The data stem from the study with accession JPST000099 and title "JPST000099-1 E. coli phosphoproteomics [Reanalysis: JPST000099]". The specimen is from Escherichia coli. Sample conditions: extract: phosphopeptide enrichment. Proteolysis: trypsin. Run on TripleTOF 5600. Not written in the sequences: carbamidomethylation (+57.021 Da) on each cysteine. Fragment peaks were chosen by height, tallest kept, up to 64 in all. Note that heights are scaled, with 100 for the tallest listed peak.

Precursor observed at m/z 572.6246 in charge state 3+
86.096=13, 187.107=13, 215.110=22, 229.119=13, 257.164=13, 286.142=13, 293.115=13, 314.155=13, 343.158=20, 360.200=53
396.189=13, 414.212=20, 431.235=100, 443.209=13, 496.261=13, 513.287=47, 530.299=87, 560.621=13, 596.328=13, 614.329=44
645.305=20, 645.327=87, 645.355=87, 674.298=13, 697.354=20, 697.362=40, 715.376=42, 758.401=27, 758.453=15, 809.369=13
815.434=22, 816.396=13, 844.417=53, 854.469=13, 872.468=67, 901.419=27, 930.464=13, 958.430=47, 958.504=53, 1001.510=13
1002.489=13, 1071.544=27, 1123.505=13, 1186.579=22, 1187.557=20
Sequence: RQEVTTEGGLDVAGQR (confident)
Modified residues: none
Molecular formula: C69H118N24O27
Bonds covered: 11 of 15
Protein: Pyridoxine 5'-phosphate synthase (pdxJ, P0A795)
Taxon: Escherichia coli
Measured neutral mass: 1714.852 Da
Order taken from the database: R1-E3, G14-R16
Assigned peaks:
431.24	y4
530.30	y5
645.33	y6
872.47	y9
360.20	y3
844.42	b7
513.29	b4
614.33	b5
715.38	b6
697.36	b6-H2O
758.40	y7
901.42	b8
1071.54	b10
815.43	y8
1186.58	b11
414.21	b3
86.10	immonium L/I
229.12	internal EV
286.14	internal GLD
1001.51	y10